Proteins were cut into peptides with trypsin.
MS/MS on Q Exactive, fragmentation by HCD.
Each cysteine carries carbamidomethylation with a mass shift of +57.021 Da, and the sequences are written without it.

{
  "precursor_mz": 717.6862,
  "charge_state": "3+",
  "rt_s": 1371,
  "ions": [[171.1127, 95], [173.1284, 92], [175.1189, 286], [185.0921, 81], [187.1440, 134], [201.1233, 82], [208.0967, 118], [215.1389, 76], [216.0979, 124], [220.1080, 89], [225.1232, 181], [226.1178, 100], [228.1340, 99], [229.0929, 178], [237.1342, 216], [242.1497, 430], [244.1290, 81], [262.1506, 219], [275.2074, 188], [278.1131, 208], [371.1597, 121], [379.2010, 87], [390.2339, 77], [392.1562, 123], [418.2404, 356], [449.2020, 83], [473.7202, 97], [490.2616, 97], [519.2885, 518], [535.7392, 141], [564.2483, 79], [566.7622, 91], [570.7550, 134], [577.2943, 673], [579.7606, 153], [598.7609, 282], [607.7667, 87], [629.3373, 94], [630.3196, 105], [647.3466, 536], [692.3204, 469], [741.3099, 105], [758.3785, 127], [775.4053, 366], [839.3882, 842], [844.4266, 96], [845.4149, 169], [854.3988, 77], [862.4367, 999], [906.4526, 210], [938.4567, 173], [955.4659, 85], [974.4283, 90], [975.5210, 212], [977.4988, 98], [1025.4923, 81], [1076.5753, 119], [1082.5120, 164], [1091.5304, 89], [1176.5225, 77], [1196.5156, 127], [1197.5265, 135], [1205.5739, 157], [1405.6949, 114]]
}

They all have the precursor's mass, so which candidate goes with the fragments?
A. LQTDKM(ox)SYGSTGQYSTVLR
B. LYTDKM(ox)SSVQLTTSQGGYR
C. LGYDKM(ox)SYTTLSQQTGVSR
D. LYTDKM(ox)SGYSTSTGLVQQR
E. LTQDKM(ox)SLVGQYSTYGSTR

Chosen: C (LGYDKM(ox)SYTTLSQQTGVSR).

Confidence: secure
Fragment ions: 171.1127 = b2, 173.1284 = internal LS-CO, 175.1189 = y1, 187.1440 = internal TL-CO, 201.1233 = internal LS, 215.1389 = internal TL, 216.0979 = internal SQ, 244.1290 = internal DK, 262.1506 = y2, 379.2010 = y7-H2O++, 418.2404 = y4, 449.2020 = b4, 519.2885 = y5, 577.2943 = b5, 579.7606 = b10-H2O++, 629.3373 = y6-H2O, 630.3196 = y6-NH3, 647.3466 = y6, 758.3785 = y7-NH3, 775.4053 = y7, 844.4266 = y8-H2O, 845.4149 = y8-NH3, 862.4367 = y8, 974.4283 = b8, 975.5210 = y9, 1076.5753 = y10, 1176.5225 = b10
Likely co-fragmented peptide: VHYHGM(ox)LTDGSVFDSSVER (3+), giving 237.1342 = b2, 490.2616 = y4, 692.3204 = y6, 741.3099 = b6, 839.3882 = y7, 854.3988 = b7, 938.4567 = y8, 1025.4923 = y9, 1082.5120 = y10